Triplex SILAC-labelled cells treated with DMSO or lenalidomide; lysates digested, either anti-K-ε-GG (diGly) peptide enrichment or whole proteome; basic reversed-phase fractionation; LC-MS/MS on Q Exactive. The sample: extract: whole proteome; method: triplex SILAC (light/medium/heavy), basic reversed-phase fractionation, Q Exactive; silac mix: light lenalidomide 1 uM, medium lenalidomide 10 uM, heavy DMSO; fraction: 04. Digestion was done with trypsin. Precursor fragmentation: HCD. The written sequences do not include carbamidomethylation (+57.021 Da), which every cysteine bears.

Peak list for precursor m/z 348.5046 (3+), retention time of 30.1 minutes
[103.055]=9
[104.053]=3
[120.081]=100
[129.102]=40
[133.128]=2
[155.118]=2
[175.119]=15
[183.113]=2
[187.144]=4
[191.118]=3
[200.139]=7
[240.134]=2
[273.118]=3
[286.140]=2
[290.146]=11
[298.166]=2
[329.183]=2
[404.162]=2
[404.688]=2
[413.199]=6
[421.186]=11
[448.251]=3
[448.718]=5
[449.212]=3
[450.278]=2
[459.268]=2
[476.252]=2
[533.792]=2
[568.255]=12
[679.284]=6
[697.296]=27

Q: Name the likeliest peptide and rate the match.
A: FAKEFMDR
Reliability: confident

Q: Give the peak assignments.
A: y1 at 175.119; y2 at 290.146; y3 at 421.186; y4 at 568.255; y5 at 697.296; y6++ at 413.199; y7++ at 448.718; b4 at 476.252; y2-NH3 at 273.118; y3-NH3 at 404.162; y5-H2O at 679.284; y6-NH3++ at 404.688; a2 at 191.118; internal AK at 200.139; internal AKE at 329.183; imm M at 104.053; imm F at 120.081